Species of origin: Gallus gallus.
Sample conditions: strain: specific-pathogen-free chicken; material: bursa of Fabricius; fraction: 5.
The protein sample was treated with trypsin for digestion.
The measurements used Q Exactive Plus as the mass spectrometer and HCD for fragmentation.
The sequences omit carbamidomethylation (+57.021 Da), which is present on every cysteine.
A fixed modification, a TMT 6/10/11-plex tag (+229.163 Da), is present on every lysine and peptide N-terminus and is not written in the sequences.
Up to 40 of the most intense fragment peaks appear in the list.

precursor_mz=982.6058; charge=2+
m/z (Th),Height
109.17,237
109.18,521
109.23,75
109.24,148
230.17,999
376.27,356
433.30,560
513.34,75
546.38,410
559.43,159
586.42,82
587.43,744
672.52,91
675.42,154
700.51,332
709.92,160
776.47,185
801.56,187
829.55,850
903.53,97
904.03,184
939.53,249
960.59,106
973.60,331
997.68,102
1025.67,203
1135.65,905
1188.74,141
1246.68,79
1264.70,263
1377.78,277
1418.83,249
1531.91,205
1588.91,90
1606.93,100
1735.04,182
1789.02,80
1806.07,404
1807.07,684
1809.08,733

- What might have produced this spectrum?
  KLEPVYTELGK - 99%

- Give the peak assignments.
  230.17  tag ion
1135.65  y_8
829.55  b_3
587.43  b_1
433.30  y_2
546.38  y_3
376.27  y_1
700.51  b_2
973.60  p-H2O²⁺
1377.78  y_10
1264.70  y_9
939.53  y_6
1418.83  b_8
1531.91  b_9
1025.67  b_5
801.56  a_3
776.47  y_5
709.92  b_8²⁺
559.43  a_1
675.42  y_4
1188.74  b_6
997.68  a_5
672.52  a_2
1246.68  y_9-H2O
513.34  b_5²⁺

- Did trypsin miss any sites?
  The peptide has 1, after K1.

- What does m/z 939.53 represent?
  The peak at m/z 939.53 is assigned to y_6, which represents the last 6 residues (YTELGK), charge 1+.

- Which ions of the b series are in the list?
  b1, b2, b3, b5, b6, b8 and b9.